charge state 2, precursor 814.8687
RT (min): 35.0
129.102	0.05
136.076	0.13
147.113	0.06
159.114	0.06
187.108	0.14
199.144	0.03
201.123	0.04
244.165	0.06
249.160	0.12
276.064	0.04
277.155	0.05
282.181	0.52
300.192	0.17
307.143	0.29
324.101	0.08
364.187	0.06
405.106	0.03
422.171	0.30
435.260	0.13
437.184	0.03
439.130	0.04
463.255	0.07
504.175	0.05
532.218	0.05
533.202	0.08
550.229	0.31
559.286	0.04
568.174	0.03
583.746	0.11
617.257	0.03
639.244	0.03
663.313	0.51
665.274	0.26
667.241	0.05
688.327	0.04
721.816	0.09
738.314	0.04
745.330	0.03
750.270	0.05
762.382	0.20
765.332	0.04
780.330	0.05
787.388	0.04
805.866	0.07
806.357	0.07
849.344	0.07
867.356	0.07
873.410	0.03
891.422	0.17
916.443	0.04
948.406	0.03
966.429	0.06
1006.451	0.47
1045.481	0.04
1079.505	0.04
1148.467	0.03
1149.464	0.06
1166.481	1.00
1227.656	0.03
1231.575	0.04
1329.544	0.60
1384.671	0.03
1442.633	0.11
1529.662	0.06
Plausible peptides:
  VSLYC[Carbamidomethyl]DEVLQDC[Carbamidomethyl]K | very strong, 99%
Modifications: carbamidomethylation on C5 and carbamidomethylation on C12 | Monoisotopic mass: 1627.7222 Da | Measured neutral mass: 1627.723 Da | Order not fixed by the main ion series: none
Assignments:
y1	147.113
y2	307.143
y3	422.171
y4	550.229
y5	663.313
y6	762.382
y7	891.422
y8	1006.451
y9	1166.481
y9^2	583.746
y10	1329.544
y10^2	665.274
y11	1442.633
y11^2	721.816
y12	1529.662
y12^2	765.332
b2	187.108
b3	300.192
b4	463.255
b6	738.314
b7	867.356
b8	966.429
b9	1079.505
y1-H2O	129.102
y4-H2O	532.218
y4-NH3	533.202
y7-H2O	873.410
y9-H2O	1148.467
y9-NH3	1149.464
b3-H2O	282.181
b7-H2O	849.344
b8-H2O	948.406
a2	159.114
a4	435.260
precursor-H2O^2	805.866
precursor-NH3^2	806.357
internal SL	201.123
internal LY-CO	249.160
internal C[Carbamidomethyl]D	276.064
internal LY	277.155
internal YC[Carbamidomethyl]	324.101
internal SLY	364.187
internal C[Carbamidomethyl]DE	405.106
internal LYC[Carbamidomethyl]	437.184
internal YC[Carbamidomethyl]D	439.130
internal C[Carbamidomethyl]DEV	504.175
internal YC[Carbamidomethyl]DE	568.174
imm Y	136.076
Further peaks fit a co-eluting peptide: VVAEWEEVEPDATR (2+, m/z 815.39): b2 199.144, y5 559.286, y6 688.327, y8 916.443, y9 1045.481

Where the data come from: Sample details: run type: standard. Fragmentation mode: HCD. Sample: chemically synthesised peptides.